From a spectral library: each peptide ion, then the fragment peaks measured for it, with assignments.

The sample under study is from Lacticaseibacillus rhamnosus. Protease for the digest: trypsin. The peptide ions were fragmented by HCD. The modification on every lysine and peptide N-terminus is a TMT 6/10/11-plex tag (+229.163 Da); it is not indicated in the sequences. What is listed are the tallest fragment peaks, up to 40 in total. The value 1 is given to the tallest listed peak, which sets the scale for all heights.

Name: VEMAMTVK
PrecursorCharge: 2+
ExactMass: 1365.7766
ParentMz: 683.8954
mz_array: [122.829,151.638,151.645,190.352,191.922,228.881,228.896,230.170,250.664,301.244,329.239,376.276,458.281,487.280,487.321,491.297,491.345,576.392,589.322,660.359,673.444,674.893,707.434,761.361,761.447,767.673,778.469,791.398,892.447,909.509,973.505,991.512,1038.555,1049.141,1137.629,1160.575,1208.659,1209.658,1325.063,1353.607]
intensity_array: [0.124,0.116,0.081,0.110,0.169,0.083,0.160,0.547,0.113,0.175,0.240,0.369,0.290,0.121,0.101,0.196,0.096,0.149,0.189,0.220,0.230,0.100,0.133,0.100,0.122,0.348,0.131,0.164,0.177,0.151,0.097,0.118,0.258,0.081,0.128,0.088,0.367,1.000,0.111,0.110]
label: [null,null,null,null,null,null,null,"intact tag",null,"a(1)","b(1)","y(1)","b(2)",null,null,null,null,"y(3)","b(3)","b(4)",null,"precursor-18^2+","y(4)",null,"y(5)-17",null,"y(5)","b(5)","b(6)","y(6)","b(7)-18","b(7)","y(7)",null,null,null,null,null,null,null]
Conf.: 99%